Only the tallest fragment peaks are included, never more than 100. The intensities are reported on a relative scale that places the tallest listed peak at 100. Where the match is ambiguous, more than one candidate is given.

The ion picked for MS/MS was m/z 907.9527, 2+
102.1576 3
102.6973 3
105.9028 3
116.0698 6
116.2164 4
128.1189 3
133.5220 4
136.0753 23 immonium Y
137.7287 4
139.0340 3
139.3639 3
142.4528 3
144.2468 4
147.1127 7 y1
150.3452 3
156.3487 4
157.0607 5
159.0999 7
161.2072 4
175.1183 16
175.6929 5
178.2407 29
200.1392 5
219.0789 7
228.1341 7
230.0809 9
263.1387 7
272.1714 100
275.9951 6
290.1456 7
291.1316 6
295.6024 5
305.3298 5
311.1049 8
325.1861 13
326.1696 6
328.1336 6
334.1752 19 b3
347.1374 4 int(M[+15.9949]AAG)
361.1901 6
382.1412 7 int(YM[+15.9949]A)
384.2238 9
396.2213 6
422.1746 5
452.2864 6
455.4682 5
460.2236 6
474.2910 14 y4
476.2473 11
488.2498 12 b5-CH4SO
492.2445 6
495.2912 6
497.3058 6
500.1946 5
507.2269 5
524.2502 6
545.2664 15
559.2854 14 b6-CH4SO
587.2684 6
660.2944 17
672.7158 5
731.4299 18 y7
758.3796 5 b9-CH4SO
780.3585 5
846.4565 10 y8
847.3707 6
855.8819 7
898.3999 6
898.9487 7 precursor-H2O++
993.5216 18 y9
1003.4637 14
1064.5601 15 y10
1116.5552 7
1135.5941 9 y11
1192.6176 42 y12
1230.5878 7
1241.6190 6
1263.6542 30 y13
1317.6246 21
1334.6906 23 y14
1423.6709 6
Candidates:
  GLYM[+15.9949]AAGAAFDSGIE[+14.0157]AIK (confidence 85%)
PTMs: oxidation on M4 and methylation on E15; Elemental formula: C81H127N19O26S; Mass error: -0.7 ppm; Backbone bonds with an ion: 11 of 17; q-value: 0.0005; Stretches of unproven order: G1-Y3, S12-I14, E15-I17

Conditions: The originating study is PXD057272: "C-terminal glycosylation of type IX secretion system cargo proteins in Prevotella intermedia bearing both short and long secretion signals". The origin of the sample is Prevotella intermedia ATCC 25611 = DSM 20706. Sample conditions: strain: ATCC 25611; medium: brain-heart infusion and tryptic soy broth with hemin, vitamin K and cysteine; time: 24 h growth. Proteolysis was carried out with trypsin. The mass spectrometer used was Orbitrap Fusion Lumos, with HCD as the fragmentation method.